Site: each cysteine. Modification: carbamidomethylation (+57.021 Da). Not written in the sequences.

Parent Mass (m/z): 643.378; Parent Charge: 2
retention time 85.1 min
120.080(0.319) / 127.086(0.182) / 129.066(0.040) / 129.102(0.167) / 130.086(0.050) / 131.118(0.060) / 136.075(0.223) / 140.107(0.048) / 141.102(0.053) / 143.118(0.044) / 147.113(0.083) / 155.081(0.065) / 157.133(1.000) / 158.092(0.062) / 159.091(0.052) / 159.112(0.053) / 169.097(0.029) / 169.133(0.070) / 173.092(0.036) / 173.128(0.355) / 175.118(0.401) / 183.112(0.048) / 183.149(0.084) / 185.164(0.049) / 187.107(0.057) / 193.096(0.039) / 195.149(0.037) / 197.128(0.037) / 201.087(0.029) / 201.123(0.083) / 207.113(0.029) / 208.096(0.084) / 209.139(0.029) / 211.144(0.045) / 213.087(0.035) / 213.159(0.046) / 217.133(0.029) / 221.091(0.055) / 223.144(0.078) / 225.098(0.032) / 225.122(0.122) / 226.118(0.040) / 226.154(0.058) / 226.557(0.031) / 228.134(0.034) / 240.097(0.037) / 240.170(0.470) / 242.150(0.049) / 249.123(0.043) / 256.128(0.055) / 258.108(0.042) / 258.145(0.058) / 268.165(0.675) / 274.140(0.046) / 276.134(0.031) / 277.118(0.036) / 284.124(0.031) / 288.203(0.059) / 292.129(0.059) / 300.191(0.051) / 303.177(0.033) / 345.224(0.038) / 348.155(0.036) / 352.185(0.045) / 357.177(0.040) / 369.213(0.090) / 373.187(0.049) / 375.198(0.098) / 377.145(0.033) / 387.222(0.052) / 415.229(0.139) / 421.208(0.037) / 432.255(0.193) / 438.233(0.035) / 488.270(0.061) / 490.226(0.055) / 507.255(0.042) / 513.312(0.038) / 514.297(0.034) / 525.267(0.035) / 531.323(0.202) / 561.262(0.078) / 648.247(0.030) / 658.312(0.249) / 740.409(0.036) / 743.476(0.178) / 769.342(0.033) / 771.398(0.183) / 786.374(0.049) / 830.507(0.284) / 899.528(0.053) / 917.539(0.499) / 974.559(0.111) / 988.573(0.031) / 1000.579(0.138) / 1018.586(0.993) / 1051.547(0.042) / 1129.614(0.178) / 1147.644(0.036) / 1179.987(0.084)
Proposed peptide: [Delta:H(2)C(2)]-LQTSSVLVSGLR, probability 0.90
Modified residues: an acetaldehyde adduct on the N-terminus
Explained intensity: 49%
Bond coverage: 10 of 11
From protein: Ubiquitin-like modifier-activating enzyme 1 (UBA1, P22314)
Organism: Homo sapiens
Fragment annotation:
ion	m/z
b(1)	140.107
y(1)-NH3	158.092
int SV-CO	159.112
int SV-H2O	169.097
y(1)	175.118
int VL-CO	185.164
int SV	187.107
int VL	213.159
a(2)	240.170
int SSV-H2O	256.128
int SGL	258.145
b(2)	268.165
int SSV	274.140
y(2)	288.203
int SVL	300.191
y(3)	345.224
b(3)-NH3	352.185
b(3)	369.213
int SSVL	387.222
y(4)-NH3	415.229
y(4)	432.255
b(4)-H2O	438.233
y(5)-H2O	513.312
y(5)-NH3	514.297
b(5)-H2O	525.267
y(5)	531.323
y(7)	743.476
y(8)	830.507
y(9)-H2O	899.528
y(9)	917.539
y(10)-H2O	1000.579
y(10)	1018.586
y(11)-NH3	1129.614

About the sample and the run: Species of origin: Homo sapiens. The digest was prepared with trypsin. Setup: Q Exactive HF, HCD.